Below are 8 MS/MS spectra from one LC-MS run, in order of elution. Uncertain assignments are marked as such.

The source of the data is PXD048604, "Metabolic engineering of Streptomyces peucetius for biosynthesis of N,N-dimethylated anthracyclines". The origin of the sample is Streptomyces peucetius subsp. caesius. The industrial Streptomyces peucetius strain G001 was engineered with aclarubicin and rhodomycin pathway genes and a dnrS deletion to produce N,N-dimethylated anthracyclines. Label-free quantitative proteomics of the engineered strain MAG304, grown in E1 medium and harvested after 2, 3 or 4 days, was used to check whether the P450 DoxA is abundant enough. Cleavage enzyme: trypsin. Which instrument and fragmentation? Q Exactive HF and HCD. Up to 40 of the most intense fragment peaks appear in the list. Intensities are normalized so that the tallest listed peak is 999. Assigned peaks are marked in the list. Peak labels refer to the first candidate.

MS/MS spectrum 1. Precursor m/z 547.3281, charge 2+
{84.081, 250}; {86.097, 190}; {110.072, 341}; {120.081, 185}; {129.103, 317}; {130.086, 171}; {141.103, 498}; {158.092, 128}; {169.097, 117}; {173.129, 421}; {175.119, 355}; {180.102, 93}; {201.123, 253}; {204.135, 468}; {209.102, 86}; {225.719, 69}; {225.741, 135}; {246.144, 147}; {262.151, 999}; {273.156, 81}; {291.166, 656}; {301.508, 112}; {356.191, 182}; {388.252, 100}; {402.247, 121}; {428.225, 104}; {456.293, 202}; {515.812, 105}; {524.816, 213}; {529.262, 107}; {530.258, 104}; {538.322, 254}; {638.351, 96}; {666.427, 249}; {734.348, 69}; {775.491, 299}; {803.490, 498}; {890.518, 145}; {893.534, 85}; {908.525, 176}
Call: unknown

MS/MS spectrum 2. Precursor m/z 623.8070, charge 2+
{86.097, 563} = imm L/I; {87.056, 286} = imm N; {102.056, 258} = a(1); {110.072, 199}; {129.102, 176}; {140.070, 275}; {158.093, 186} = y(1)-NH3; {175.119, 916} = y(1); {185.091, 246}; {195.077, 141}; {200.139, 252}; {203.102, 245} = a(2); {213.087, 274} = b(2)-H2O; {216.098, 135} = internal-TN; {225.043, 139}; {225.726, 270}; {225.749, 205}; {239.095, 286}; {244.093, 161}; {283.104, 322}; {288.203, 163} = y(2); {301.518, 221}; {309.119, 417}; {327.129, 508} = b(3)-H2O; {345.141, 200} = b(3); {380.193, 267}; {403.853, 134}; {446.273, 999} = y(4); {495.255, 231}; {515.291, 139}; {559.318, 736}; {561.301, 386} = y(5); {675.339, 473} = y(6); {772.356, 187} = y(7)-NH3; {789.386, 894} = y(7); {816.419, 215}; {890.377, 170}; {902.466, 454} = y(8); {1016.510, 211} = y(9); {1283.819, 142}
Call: ETNLNNN[+0.9840]SALR
Confidence: high, 99%
Chemical formula: C49H83N17O21
Theoretical neutral mass: 1245.5949 Da

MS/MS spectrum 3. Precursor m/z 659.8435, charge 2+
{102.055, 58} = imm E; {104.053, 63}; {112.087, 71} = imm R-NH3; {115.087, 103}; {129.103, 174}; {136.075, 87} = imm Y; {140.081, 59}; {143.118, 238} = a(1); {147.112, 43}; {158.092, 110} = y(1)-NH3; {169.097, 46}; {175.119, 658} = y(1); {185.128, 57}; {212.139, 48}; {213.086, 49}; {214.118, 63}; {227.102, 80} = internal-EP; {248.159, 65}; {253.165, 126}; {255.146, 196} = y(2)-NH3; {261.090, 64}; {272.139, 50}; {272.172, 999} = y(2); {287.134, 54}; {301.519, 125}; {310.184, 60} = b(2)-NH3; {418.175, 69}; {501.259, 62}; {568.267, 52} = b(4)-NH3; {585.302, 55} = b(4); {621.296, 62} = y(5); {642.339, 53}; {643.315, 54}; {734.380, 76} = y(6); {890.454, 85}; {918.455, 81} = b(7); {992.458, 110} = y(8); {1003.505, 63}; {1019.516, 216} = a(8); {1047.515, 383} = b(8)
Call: [+57.0215]-IREELGYEPR
Confidence: medium, 70%

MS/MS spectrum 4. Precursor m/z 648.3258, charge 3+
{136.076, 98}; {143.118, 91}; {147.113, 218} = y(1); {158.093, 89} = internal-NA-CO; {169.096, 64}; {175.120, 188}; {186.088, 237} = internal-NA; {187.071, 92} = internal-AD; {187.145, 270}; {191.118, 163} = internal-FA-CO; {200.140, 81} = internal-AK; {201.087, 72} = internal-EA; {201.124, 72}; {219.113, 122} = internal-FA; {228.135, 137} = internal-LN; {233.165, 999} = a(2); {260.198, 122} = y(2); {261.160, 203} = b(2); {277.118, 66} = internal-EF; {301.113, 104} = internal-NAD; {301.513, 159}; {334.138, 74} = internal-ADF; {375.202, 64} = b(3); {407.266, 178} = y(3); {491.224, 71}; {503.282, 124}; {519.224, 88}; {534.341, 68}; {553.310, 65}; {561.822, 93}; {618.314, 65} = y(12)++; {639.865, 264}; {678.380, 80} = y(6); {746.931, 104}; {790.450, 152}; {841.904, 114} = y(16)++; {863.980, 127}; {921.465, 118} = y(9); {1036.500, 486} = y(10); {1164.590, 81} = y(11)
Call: FLNADFAKN[+0.9840]GGEAAEFLK
Confidence: high, 99%
Chemical formula: C89H131N21O28
Theoretical neutral mass: 1941.9472 Da

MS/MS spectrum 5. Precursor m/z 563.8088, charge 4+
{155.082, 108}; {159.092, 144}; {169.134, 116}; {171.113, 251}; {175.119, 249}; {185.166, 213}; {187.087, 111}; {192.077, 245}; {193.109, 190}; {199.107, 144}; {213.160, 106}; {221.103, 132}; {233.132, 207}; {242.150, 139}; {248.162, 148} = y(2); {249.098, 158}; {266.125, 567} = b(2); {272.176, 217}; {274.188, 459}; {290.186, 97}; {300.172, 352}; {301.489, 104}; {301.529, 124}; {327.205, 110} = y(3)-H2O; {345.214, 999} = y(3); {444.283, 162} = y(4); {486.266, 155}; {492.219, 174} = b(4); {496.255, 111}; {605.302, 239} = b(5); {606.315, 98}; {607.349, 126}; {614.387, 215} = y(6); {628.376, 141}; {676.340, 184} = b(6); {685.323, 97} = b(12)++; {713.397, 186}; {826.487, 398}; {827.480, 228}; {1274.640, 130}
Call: [+57.0215]-AHPELAEEVAHQLGVGLVPTK
Confidence: very low, 30%
Lower-ranked matches: AH[+57.0215]PELAEEVAHQLGVGLVPTK (very low, 5%)
The peaks do not settle the modification site.

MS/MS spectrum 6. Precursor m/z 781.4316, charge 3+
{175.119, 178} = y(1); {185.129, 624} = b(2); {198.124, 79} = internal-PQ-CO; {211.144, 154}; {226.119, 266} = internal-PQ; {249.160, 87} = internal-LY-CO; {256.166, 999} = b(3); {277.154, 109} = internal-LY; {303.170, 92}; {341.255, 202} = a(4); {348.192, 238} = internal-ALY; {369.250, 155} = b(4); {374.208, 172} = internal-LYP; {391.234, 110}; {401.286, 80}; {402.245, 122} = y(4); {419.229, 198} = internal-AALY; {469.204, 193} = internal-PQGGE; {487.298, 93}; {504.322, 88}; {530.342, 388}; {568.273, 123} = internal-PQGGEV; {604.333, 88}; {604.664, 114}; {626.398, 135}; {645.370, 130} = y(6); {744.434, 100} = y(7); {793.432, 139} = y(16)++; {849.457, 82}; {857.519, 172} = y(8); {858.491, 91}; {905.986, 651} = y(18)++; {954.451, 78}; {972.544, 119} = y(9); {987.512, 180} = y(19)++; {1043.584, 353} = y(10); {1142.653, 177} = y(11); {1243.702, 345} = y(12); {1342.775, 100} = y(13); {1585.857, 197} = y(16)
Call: LAALYPQGGEVTVADLVGK[+58.0055]GAVR
Confidence: medium, 70%

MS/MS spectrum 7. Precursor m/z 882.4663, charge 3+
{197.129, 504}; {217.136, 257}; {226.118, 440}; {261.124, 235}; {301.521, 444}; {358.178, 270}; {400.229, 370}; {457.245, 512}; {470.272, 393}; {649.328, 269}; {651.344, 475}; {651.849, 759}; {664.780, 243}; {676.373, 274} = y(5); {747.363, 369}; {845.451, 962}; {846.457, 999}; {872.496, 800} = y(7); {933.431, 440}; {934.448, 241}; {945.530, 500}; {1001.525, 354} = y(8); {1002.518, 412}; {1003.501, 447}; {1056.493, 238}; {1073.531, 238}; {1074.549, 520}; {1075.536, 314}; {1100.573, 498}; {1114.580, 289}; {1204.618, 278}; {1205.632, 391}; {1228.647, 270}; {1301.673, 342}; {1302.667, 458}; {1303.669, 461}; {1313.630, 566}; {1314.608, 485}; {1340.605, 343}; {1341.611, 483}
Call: TAGAEVVVGTC[+57.0215]PDLGTIEPVYQPLR picked at isotope +3
Confidence: low, 60%

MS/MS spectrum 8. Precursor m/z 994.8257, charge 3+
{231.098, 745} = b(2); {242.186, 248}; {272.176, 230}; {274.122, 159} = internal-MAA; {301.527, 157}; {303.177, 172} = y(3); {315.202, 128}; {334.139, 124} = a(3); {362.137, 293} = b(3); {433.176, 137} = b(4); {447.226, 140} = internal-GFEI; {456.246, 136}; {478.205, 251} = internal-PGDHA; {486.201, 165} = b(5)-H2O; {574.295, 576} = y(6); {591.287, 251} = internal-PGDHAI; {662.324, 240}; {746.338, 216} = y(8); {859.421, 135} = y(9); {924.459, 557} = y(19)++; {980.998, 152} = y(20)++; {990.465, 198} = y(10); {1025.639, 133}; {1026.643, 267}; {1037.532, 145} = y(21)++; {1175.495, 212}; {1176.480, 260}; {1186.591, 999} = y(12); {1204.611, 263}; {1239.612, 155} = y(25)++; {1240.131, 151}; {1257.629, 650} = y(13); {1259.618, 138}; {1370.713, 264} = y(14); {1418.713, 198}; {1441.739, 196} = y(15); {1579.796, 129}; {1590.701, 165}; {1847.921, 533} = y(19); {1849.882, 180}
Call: TEMAAAGFEILPGDHAIAPVMIGDAAEAGR picked at isotope +1
Confidence: high, 99%
Chemical formula: C129H205N35O42S2
Theoretical neutral mass: 2980.4423 Da